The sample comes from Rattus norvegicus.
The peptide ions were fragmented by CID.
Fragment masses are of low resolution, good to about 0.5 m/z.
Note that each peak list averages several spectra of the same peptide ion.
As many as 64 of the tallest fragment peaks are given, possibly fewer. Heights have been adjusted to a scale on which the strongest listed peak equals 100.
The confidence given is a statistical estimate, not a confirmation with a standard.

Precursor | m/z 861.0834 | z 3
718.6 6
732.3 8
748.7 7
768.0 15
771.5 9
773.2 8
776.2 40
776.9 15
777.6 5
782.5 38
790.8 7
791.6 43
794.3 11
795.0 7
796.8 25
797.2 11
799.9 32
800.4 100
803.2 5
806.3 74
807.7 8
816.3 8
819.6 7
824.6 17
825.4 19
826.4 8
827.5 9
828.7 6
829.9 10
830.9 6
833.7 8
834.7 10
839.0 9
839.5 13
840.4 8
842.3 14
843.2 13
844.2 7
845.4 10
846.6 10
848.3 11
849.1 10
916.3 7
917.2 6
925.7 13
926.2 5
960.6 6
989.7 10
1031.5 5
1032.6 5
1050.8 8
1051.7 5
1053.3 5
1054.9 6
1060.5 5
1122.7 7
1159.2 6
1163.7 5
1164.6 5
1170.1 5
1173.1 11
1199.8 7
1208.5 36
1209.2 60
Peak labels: 732.3 is y6+, 845.4 is y7+ +I, 1031.5 is y8+ +W, 1170.1 is y20++, 776.2 is b14++, 925.7 is b16++ +WI, 989.7 is b17++ +Q, 1122.7 is b19++ +EH, 1173.1 is b20++ +T, 782.5 is b20+++, 1208.5 is b21++ +A, 806.3 is b21+++, 827.5 is y7-H2O+
Candidates, best first: {"NKPGVYTDVANYLDWIQEHTAF": 0.90}
Taxon: Rattus norvegicus
Residues the ladder does not order: N1-K2, P3-D14, E18-H19